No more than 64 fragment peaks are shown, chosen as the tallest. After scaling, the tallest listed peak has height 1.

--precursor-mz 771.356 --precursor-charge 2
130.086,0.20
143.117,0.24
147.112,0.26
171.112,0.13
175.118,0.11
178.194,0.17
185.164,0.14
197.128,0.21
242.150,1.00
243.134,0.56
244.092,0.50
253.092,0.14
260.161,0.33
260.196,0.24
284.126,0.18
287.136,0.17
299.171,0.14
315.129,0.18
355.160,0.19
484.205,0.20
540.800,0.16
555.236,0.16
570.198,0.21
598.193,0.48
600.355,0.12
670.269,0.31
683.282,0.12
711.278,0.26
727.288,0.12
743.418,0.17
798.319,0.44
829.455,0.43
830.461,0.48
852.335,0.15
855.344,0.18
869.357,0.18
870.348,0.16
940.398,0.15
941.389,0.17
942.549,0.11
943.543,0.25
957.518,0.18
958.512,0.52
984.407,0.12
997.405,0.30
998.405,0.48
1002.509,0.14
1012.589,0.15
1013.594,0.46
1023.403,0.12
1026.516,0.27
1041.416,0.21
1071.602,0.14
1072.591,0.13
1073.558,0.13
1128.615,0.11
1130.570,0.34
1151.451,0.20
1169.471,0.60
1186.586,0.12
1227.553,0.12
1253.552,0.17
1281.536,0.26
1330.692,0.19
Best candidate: AGDAPGEAEADGAGLQL (98%)
Modified residues: none
Monoisotopic mass: 1540.7005 Da
Bonds covered: 8 of 16
Observed mass: 1540.697 Da
Peptide ends: one end was not made by the enzyme
Peak labels:
- y2-H2O, 242.150
- y2-NH3, 243.134
- b3, 244.092
- y2, 260.161
- internal DAP, 284.126
- a4, 287.136
- internal GLQ, 299.171
- b4, 315.129
- internal APGE, 355.160
- internal PGEAE, 484.205
- internal PGEAEA, 555.236
- b9, 798.319
- b10, 869.357
- b11, 984.407
- b12-H2O, 1023.403
- b12, 1041.416
- b14-H2O, 1151.451
- b14, 1169.471

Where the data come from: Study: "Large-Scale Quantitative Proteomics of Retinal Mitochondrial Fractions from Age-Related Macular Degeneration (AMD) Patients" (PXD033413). Species sampled: Homo sapiens. The sample was digested using trypsin. The experiment used Orbitrap Fusion Lumos as its mass spectrometer.